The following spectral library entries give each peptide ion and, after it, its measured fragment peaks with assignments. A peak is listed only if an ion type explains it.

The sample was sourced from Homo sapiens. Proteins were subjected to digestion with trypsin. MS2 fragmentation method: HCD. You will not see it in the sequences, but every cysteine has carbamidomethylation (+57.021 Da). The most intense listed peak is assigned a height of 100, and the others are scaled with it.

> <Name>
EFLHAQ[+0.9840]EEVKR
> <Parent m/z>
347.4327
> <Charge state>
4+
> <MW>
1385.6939
# M/Z;I %;Annotation
110.072;36;imm. H
112.087;1;imm. R-NH3
120.081;72;imm. F
158.093;1;y1-NH3
173.093;13;internal AQ[+0.9840]-CO
175.120;28;y1
181.109;4;internal HA-CO
201.088;10;internal AQ[+0.9840]
201.646;29;y3(2+)
209.104;13;internal HA
223.156;8;internal LH-CO
249.125;3;a2
251.151;24;internal LH
257.162;9;y4-H2O(2+)
266.167;1;y4(2+)
286.188;4;y2-NH3
303.215;30;y2
315.171;4;y10(4+)
321.684;9;y5-H2O(2+)
330.688;6;y5(2+)
333.175;100;y8(3+)
338.147;4;internal HAQ[+0.9840]
370.870;46;y9(3+)
386.206;11;y6-H2O(2+)
395.210;6;y6(2+)
398.223;5;internal FLH
402.284;14;y3
419.893;9;y10(3+)
421.721;3;y7-H2O(2+)
430.729;45;y7(2+)
451.232;4;internal LHAQ[+0.9840]
467.191;8;internal HAQ[+0.9840]E
490.256;5;y8-H2O(2+)
499.259;38;y8(2+)
509.253;4;b4-H2O
513.317;1;y4-H2O
531.328;11;y4
555.802;3;y9(2+)
580.285;6;b5-H2O
642.360;3;y5-H2O
660.369;18;y5
771.396;3;y6-H2O
789.411;11;y6
860.455;9;y7
How sure: 0.99

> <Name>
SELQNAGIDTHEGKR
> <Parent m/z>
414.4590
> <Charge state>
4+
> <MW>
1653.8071
# M/Z;I %;Annotation
110.071;27;imm. H
129.066;4;internal AG
143.118;60;internal GI-CO
158.092;7;y1-NH3
171.113;13;internal GI
175.119;53;y1
186.087;7;internal NA
189.087;54;a2
199.071;6;b2-H2O
217.082;77;b2
229.118;6;internal ID
239.114;16;internal TH
242.150;29;internal LQ
243.109;15;internal QN
267.109;8;internal HE
286.140;11;internal GID
303.215;5;y2
312.155;6;b3-H2O
313.672;80;y5(2+)
330.166;35;b3
336.130;7;internal DTH-H2O
343.209;4;y3-NH3
354.141;17;internal DTH
355.190;9;y6-H2O(2+)
356.193;11;internal LQN
360.235;53;y3
364.196;68;y6(2+)
368.156;5;internal THE
412.704;23;y7-H2O(2+)
421.709;100;y7(2+)
452.223;5;internal HEGK
458.224;23;b4
469.247;6;y8-H2O(2+)
471.267;7;y4-H2O
472.250;4;y4-NH3
478.251;27;y8(2+)
483.183;7;internal DTHE
489.278;76;y4
497.757;10;y9-H2O(2+)
506.762;73;y9(2+)
542.280;10;y10(2+)
554.256;5;b5-H2O
555.239;11;b5-NH3
572.267;32;b5
590.789;6;y11-NH3(2+)
626.336;47;y5
654.822;5;y12-NH3(2+)
727.384;33;y6
824.398;7;y7-H2O
825.389;6;y7-NH3
842.411;68;y7
1012.518;4;y9
How sure: 0.99

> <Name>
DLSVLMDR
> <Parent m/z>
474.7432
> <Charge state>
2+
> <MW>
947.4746
# M/Z;I %;Annotation
159.113;13;internal SV-CO
175.119;22;y1
187.108;6;internal SV
201.124;100;a2
213.159;1;internal VL
229.119;19;b2
273.120;5;y2-NH3
290.146;3;y2
298.140;16;b3-H2O
300.191;4;internal LSV
316.151;7;b3
397.209;4;b4-H2O
404.161;5;y3-NH3
421.188;18;y3
517.248;2;y4-NH3
534.272;52;y4
633.341;24;y5
702.365;1;y6-H2O
720.372;91;y6
How sure: 0.99

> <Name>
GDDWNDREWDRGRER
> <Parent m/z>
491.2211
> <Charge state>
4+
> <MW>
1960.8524
# M/Z;I %;Annotation
102.055;51;imm. E
112.087;9;imm. R-NH3
145.060;28;a2
157.109;10;y1-H2O
159.091;100;imm. W
173.056;28;b2
175.119;71;y1
225.133;21;y5(3+)
304.160;13;y2
328.683;12;y5-NH3(2+)
337.195;11;y5(2+)
420.549;9;y9(3+)
496.908;20;y11(3+)
558.933;30;y12(3+)
597.275;25;y13(3+)
How sure: 0.98

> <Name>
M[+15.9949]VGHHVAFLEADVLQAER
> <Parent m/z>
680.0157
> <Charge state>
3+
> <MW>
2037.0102
# M/Z;I %;Annotation
110.073;4;imm. H
120.082;24;imm. F
158.093;4;y1-NH3
175.120;34;y1
183.078;3;internal EA-H2O
201.088;3;internal EA
215.103;3;internal DV
215.141;7;internal LE-CO
219.118;26;a2
233.167;18;internal FL-CO
243.135;16;internal LE
261.162;5;internal FL
298.105;6;internal EAD-H2O
304.164;6;y2
314.173;6;internal LEA
316.115;5;internal EAD
339.165;17;b6(2+)
358.173;5;y3-NH3
374.683;26;b7(2+)
375.196;31;y3
429.200;5;internal LEAD
431.220;4;internal VGHH
441.198;4;b4
448.218;38;b8(2+)
485.252;14;y4-H2O
486.240;16;y4-NH3
503.261;72;y4
504.763;18;b9(2+)
550.256;4;a5
569.281;22;b10(2+)
578.256;21;b5
616.345;100;y5
649.327;6;a6
662.312;29;b12(2+)
677.323;17;b6
684.359;5;b7-CH4SO
715.415;59;y6
748.361;44;b7
830.444;60;y7
884.460;4;y8-NH3
895.428;41;b8
901.483;55;y8
1008.517;15;b9
1012.514;7;y9-H2O
1030.518;41;y9
1323.620;4;b12
How sure: 0.99